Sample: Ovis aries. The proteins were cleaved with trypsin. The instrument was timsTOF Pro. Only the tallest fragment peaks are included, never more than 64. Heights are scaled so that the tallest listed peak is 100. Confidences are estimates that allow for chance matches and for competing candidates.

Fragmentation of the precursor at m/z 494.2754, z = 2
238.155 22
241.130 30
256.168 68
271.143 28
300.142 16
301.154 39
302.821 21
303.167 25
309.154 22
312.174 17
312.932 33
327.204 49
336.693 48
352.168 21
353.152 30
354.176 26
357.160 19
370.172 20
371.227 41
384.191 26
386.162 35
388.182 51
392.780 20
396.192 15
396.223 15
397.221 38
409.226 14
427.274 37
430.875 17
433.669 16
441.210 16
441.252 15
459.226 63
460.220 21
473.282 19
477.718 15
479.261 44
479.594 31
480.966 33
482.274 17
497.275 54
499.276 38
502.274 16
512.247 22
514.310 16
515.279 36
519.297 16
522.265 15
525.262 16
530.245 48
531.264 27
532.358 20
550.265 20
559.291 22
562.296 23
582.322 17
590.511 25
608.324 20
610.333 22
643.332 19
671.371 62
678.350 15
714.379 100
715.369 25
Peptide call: (carb)-LVASTQAALA (confidence 90%)
Modifications: carbamylation on the N-terminus; Formula: C42H74N12O15; Theoretical neutral mass: 986.5397 Da; Bonds covered: 5 of 9; Precursor neutral mass: 986.536 Da; Stretches of unproven order: L1-V2, S4-T5, A8-A10
Peak annotations:
238.155 22 b2-H2O+
241.130 30 unknown
256.168 68 b2+
271.143 28 internal QAA
300.142 16 unknown
301.154 39 internal TQA
302.821 21 unknown
303.167 25 unknown
309.154 22 unknown
312.174 17 unknown
312.932 33 unknown
327.204 49 b3+
336.693 48 unknown
352.168 21 unknown
353.152 30 unknown
354.176 26 unknown
357.160 19 unknown
370.172 20 unknown
371.227 41 unknown
384.191 26 unknown
386.162 35 unknown
388.182 51 internal ASTQ
392.780 20 unknown
396.192 15 unknown
396.223 15 b4-H2O+
397.221 38 unknown
409.226 14 unknown
427.274 37 unknown
430.875 17 unknown
433.669 16 unknown
441.210 16 unknown
441.252 15 unknown
459.226 63 unknown
460.220 21 unknown
473.282 19 unknown
477.718 15 unknown
479.261 44 unknown
479.594 31 unknown
480.966 33 unknown
482.274 17 unknown
497.275 54 b5-H2O+
499.276 38 unknown
502.274 16 unknown
512.247 22 unknown
514.310 16 unknown
515.279 36 b5+
519.297 16 unknown
522.265 15 unknown
525.262 16 unknown
530.245 48 unknown
531.264 27 unknown
532.358 20 unknown
550.265 20 unknown
559.291 22 unknown
562.296 23 unknown
582.322 17 unknown
590.511 25 unknown
608.324 20 unknown
610.333 22 unknown
643.332 19 b6+
671.371 62 unknown
678.350 15 unknown
714.379 100 b7+
715.369 25 y8-NH3+